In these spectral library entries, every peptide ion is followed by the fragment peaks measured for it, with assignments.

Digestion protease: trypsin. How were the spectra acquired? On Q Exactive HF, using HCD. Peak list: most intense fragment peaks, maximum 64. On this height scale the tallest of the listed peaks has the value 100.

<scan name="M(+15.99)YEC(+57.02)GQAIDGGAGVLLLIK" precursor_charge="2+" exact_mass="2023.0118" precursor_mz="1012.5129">
<mzs>101.071 102.055 110.071 120.081 126.054 129.102 130.086 133.043 136.075 138.054 143.117 147.112 155.081 157.133 159.091 167.092 168.065 175.118 183.148 185.164 186.087 197.128 199.179 201.123 204.086 219.112 227.174 242.076 243.133 247.108 260.196 263.138 272.069 283.110 290.078 311.105 346.115 366.137 373.279 376.150 417.153 440.147 475.220 486.364 528.185 536.178 570.285 599.446 683.368 755.535 784.375 796.448 834.480 856.294 940.620 1055.646 1145.652 1168.725 1239.768 1240.755 1424.849 1425.817 1584.837 1585.845</mzs>
<intensities>24.2 14.0 33.4 84.2 22.1 60.6 23.0 16.7 63.2 63.1 26.9 67.6 13.4 15.7 14.4 21.4 33.9 54.7 14.9 17.0 17.2 16.4 28.3 19.7 25.2 32.2 32.1 14.8 16.7 37.4 38.4 18.4 21.2 72.4 13.4 100.0 33.2 12.6 29.4 37.5 16.5 81.7 13.1 28.9 14.2 12.4 17.3 25.0 20.7 14.9 14.8 12.5 16.9 20.2 35.9 67.5 20.8 43.1 50.8 19.8 24.2 17.7 15.8 16.7</intensities>
<assignment>"immonium Q" "immonium E" "" "" "" "y(1)-18" "y(1)-17" "immonium C(cam)" "immonium Y" "" "" "y(1)" "" "" "" "" "" "" "" "" "internal GQ" "" "internal LL-28" "" "" "" "internal LL" "" "" "b(2)-64" "y(2)" "" "internal EC(+57.02)-18" "a(2)" "internal EC(+57.02)" "b(2)" "internal C(+57.02)GQ" "" "y(3)" "b(3)-64" "internal C(+57.02)GQA" "b(3)" "" "y(4)" "" "b(4)-64" "" "y(5)" "" "y(7)" "" "" "" "b(7)" "y(10)" "y(11)" "" "y(12)" "y(13)" "" "y(15)" "" "" ""</assignment>
</scan>
Probability: 0.99

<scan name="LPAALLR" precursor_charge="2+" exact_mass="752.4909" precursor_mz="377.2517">
<mzs>102.055 110.071 112.087 115.086 116.070 120.080 129.065 129.102 130.065 130.086 132.080 136.075 141.102 143.117 147.112 148.075 157.133 158.092 159.091 169.096 175.118 177.101 183.112 183.148 186.122 190.097 193.096 197.127 199.107 200.139 211.143 215.138 219.148 227.101 229.132 240.133 247.143 271.175 272.664 274.185 274.644 280.644 288.201 305.158 320.709 322.186 340.182 361.217 370.225 401.285 451.227 463.229 472.323 508.286 509.288 529.307 531.253 532.324 543.359 548.280 582.306 640.411 642.389 739.441</mzs>
<intensities>3.6 14.4 3.8 4.8 3.9 69.5 3.1 12.1 5.4 5.7 58.5 13.2 15.2 10.7 7.4 4.5 8.4 10.6 3.0 10.1 39.1 100.0 4.2 8.6 3.2 3.1 9.7 11.6 5.0 4.0 4.1 8.3 9.9 7.4 3.0 3.6 5.8 3.9 3.8 3.0 5.9 34.0 3.3 5.1 16.5 25.4 4.5 10.3 3.0 3.6 8.6 4.8 13.0 3.8 10.0 3.2 3.8 3.4 27.0 30.6 3.5 8.9 3.6 4.0</intensities>
<assignment>"" "" "immonium R-17" "" "" "" "" "" "" "" "" "" "" "" "" "" "" "y(1)-17" "" "" "y(1)" "" "" "a(2)" "" "" "" "" "" "" "b(2)" "" "" "" "" "" "" "y(2)-17" "" "" "" "" "y(2)" "" "y(6)(2+)" "" "" "" "" "y(3)" "" "" "y(4)" "" "" "" "" "" "y(5)" "" "" "y(6)" "" ""</assignment>
</scan>
Probability: 0.99

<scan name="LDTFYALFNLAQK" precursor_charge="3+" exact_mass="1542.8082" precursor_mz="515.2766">
<mzs>101.071 103.054 120.081 129.102 130.065 130.086 136.075 147.112 157.133 159.091 175.119 183.112 185.128 200.102 200.138 201.123 203.102 207.112 217.078 217.097 221.128 228.133 229.118 229.154 233.164 235.107 239.149 240.133 249.122 249.159 257.160 258.143 261.158 262.118 263.069 275.170 283.144 299.170 311.137 312.154 330.163 346.141 346.207 364.148 370.105 375.201 382.172 412.186 441.142 446.238 459.219 459.291 463.214 556.309 573.333 580.234 598.248 693.321 703.374 711.334 720.402 754.410 833.490 904.515</mzs>
<intensities>6.5 3.6 100.0 11.0 4.4 8.2 36.9 13.8 7.2 3.0 4.3 6.5 6.6 4.8 7.4 7.2 5.0 4.0 3.7 2.9 11.7 9.0 7.8 20.3 4.4 7.2 3.4 4.6 9.0 3.7 8.6 14.8 3.5 14.5 3.0 11.7 4.9 5.3 5.0 6.5 6.0 8.5 17.9 4.2 4.0 9.9 3.4 4.8 4.9 2.8 3.0 9.5 3.0 4.7 16.2 2.9 3.8 3.6 3.1 3.3 20.4 6.3 6.2 3.4</intensities>
<assignment>"immonium Q" "" "immonium F" "y(1)-18" "" "y(1)-17" "immonium Y" "y(1)" "internal AL-28" "" "" "" "internal AL" "internal AQ" "internal NL-28" "a(2)" "" "internal YA-28" "" "" "internal TF-28" "internal NL" "b(2)" "" "internal LF-28" "internal YA" "" "" "internal TF" "" "y(2)-18" "y(2)-17" "internal LF" "internal FN" "" "y(2)" "internal FY-28" "internal NLA" "internal FY" "b(3)-18" "b(3)" "internal DTF-18" "y(3)" "internal DTF" "" "internal LFN" "internal FYA" "internal TFY" "" "internal ALFN" "b(4)-18" "y(4)" "" "y(5)-17" "y(5)" "" "" "b(6)-18" "y(6)-17" "b(6)" "y(6)" "" "y(7)" "y(8)"</assignment>
</scan>
Probability: 0.99

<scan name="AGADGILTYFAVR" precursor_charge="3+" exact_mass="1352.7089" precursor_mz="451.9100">
<mzs>101.071 102.055 119.049 120.080 129.065 129.102 130.086 136.075 143.117 147.112 155.081 158.092 159.091 169.133 171.112 175.118 185.164 187.144 197.128 199.107 200.102 201.122 213.159 215.138 219.112 227.101 227.174 228.133 229.117 237.122 242.149 244.092 257.159 258.142 260.196 265.117 268.164 274.185 283.143 286.138 293.184 301.110 311.169 312.152 315.128 326.170 328.197 345.222 368.191 372.149 383.191 386.200 414.197 439.228 440.207 457.238 485.232 492.290 585.358 655.352 673.404 756.400 851.472 869.488</mzs>
<intensities>18.6 5.6 7.6 60.1 23.9 14.5 6.8 100.0 18.0 12.0 5.7 11.0 8.9 5.6 11.1 45.5 10.3 6.1 14.9 4.9 5.6 38.5 10.4 7.0 10.6 11.0 4.8 5.7 5.5 20.6 8.6 9.6 14.0 6.2 6.3 6.5 8.3 8.8 10.6 7.1 5.4 6.1 4.9 5.9 9.2 11.2 6.7 37.5 4.8 8.4 7.2 7.8 7.6 5.3 5.8 15.7 10.3 63.4 12.6 36.7 6.0 30.2 13.3 8.0</intensities>
<assignment>"a(2)" "" "" "immonium F" "b(2)" "" "" "immonium Y" "internal GI-28" "" "" "y(1)-17" "" "" "internal GI" "y(1)" "" "internal LT-28" "internal LT-18" "" "b(3)" "" "" "internal LT" "internal FA" "" "internal IL" "" "" "internal TY-28" "" "internal GAD" "y(2)-17" "" "" "internal TY" "" "y(2)" "" "internal DGI" "" "internal GADG" "" "" "b(4)" "" "y(3)-17" "y(3)" "" "b(5)" "" "" "" "" "" "a(6)" "b(6)" "y(4)" "" "y(5)" "" "y(6)" "y(7)-18" "y(7)"</assignment>
</scan>
Probability: 0.99